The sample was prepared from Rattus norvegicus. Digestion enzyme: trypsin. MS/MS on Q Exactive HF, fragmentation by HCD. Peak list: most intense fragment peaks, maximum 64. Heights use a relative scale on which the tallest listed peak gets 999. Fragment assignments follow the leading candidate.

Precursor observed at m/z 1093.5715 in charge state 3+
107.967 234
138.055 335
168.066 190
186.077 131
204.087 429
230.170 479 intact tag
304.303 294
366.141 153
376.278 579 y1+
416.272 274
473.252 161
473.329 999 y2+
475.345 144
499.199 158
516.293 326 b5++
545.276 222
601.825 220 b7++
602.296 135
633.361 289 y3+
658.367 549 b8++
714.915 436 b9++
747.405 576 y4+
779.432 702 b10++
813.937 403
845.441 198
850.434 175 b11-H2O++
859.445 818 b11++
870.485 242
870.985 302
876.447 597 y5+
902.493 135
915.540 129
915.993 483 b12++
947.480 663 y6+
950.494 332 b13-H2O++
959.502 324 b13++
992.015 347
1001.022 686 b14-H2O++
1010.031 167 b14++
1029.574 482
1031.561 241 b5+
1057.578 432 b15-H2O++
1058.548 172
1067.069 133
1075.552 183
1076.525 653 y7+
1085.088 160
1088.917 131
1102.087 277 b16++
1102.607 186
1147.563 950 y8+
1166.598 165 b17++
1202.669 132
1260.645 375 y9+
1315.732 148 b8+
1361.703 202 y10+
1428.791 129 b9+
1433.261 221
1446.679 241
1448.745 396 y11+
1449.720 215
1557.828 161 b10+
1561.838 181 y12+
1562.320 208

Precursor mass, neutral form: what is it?
3277.693 Da, i.e. (m/z − 1.00728) × 3.

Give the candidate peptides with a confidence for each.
{"[+229.1629]-K[+229.1629]AEEDGNLLEC[+57.0215]ISTLAEAENC[+57.0215]PK[+229.1629]": "99%"}

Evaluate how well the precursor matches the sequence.
Calc. m/z 1093.5666, error +4.5 ppm.

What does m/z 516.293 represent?
You are looking at b5++ at m/z 516.293, which corresponds to the first 5 residues (KAEED), charge 2+.

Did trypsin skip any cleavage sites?
missed=1; after K1.